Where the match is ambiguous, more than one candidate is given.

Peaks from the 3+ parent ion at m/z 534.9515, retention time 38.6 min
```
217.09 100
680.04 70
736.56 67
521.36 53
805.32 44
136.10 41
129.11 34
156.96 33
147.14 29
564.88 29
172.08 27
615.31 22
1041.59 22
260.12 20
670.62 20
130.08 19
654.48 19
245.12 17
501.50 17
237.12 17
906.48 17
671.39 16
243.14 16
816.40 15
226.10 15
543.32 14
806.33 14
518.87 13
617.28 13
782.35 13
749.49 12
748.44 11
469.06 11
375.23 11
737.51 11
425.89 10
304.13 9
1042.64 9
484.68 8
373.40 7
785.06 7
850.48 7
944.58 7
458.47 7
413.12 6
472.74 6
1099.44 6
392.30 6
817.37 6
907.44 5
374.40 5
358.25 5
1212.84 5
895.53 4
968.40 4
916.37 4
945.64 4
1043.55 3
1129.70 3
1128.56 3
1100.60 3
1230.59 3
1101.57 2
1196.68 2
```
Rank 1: MLETSPKEGQELLK
Chance of being right: 0.99
Modified residues: none
Calculated mass: 1601.8335 Da
Precursor mass error: -0.5 ppm
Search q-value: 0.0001
From protein: Centriolar coiled-coil protein of 110 kDa (Ccp110, Q7TSH4)
Residues: 632-645
Taxon: Mus musculus
Precursor neutral mass: 1601.833 Da
Order taken from the database: G9-E11
What each peak is: 217.09 [a2+] | 680.04 [y12++] | 736.56 [y13++] | 521.36 [y9++] | 129.11 [y1-H2O+] | 147.14 [y1+] | 564.88 [y10++] | 615.31 [y11++] | 1041.59 [y9+] | 260.12 [y2+] | 245.12 [b2+] | 243.14 [y2-NH3+] | 816.40 [y7+] | 1042.64 [y9+ isotope] | 373.40 [y3+] | 944.58 [y8+] | 472.74 [y8++] | 817.37 [y7+ isotope] | 916.37 [b8+] | 945.64 [y8+ isotope] | 1128.56 [y10+] | 1230.59 [b11+]

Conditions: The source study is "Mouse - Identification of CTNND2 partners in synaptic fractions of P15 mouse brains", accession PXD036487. The sample was taken from Mus musculus. Brain subcellular fractionation gave CHAPS-solubilised synaptic membranes; co-IP used anti-CTNND2 or IgG cross-linked to protein G magnetic beads; on-bead trypsin/LysC digestion; C18 StageTip desalting; LC-MS/MS on an Orbitrap Fusion. Experimental condition: strain: Swiss; material: brain synaptic membrane fraction; time: postnatal day 15. The digest was prepared with trypsin. Instrument: Orbitrap Fusion (fragmentation by HCD). MS2 resolution: low (0.5 m/z tolerance).